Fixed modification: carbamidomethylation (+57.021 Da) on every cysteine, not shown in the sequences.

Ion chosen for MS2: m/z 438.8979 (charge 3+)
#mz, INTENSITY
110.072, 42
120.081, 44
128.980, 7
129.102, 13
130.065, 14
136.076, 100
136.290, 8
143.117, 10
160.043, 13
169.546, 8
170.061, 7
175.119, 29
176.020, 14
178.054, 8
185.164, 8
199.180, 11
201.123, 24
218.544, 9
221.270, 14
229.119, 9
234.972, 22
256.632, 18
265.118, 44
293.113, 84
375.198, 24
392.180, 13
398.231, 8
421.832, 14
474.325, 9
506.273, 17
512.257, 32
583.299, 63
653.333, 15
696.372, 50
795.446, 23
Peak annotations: {"175.119": "y1", "375.198": "y3", "512.257": "y4", "256.632": "y4^2", "583.299": "y5", "696.372": "y6", "795.446": "y7", "398.231": "y7^2", "506.273": "b10^2", "201.123": "EV-28 internal", "229.119": "EV internal", "265.118": "YE-28 internal", "293.113": "YE internal", "392.180": "YEV internal", "110.072": "immonium H", "136.076": "immonium Y"}
Potential peptides:
1. GGIYEVLAHAER 99%
Mods: none
Molecular formula: C58H91N17O18
Monoisotopic mass: 1313.6728 Da
Mass error: -0.7 ppm
Intensity explained: 70%
Bonds covered: 7 of 11
Neutral mass: 1313.672 Da

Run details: Protein cleavage by trypsin. Mass spectrometer used: Orbitrap Fusion. Charge deconvolution was applied to those fragments whose charge was readable.